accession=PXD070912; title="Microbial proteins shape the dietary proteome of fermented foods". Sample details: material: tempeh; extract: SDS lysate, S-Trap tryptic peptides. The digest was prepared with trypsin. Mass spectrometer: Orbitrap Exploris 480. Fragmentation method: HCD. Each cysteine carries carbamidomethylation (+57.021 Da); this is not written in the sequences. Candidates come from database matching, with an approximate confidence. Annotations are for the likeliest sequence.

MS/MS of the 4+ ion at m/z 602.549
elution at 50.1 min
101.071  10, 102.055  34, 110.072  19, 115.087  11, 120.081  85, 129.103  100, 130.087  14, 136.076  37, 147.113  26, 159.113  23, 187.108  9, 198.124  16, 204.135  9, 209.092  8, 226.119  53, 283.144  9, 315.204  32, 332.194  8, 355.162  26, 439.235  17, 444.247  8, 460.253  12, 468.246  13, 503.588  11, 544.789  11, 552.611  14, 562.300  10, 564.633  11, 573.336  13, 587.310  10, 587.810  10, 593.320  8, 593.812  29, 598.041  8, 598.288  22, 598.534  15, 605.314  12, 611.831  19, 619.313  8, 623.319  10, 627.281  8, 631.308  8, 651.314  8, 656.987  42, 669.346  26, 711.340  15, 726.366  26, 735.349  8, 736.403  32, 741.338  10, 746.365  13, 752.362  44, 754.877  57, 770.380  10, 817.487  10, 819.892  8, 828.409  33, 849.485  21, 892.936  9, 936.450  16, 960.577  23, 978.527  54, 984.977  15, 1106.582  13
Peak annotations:
147.113 → y(1) +K
315.204 → y(3) +PA
444.247 → y(4) +E
562.300 → y(10)++
611.831 → y(11)++ +V
669.346 → y(12)++ +D
726.366 → y(13)++ +N
754.877 → y(14)++ +G
503.588 → y(14)+++
828.409 → y(15)++ +F
552.611 → y(15)+++
892.936 → y(16)++ +E
936.450 → y(17)++ +S
984.977 → y(18)++ +P
656.987 → y(18)+++
711.340 → y(19)+++ +Y
439.235 → b(3) +KFY
623.319 → b(5) +PS
752.362 → b(6) +E
129.103 → y(1)-H2O
130.087 → y(1)-NH3
746.365 → y(14)-NH3++
605.314 → b(5)-H2O
598.041 → prec-H2O++++
598.288 → prec-NH3++++
102.055 → imm. E
110.072 → imm. H
120.081 → imm. F
136.076 → imm. Y
598.534 → prec-NH3++++ isotope
Best hit: KFYPSEFGNDVDRTHAVEPAK, confident
Modified residues: none; Formula: C108H159N29O34; Calculated monoisotopic mass: 2406.1604 Da; Share of listed intensity explained: 60%; Bonds covered: 13 of 20; Stretches of unproven order: K1-F2, D12-V17, P19-A20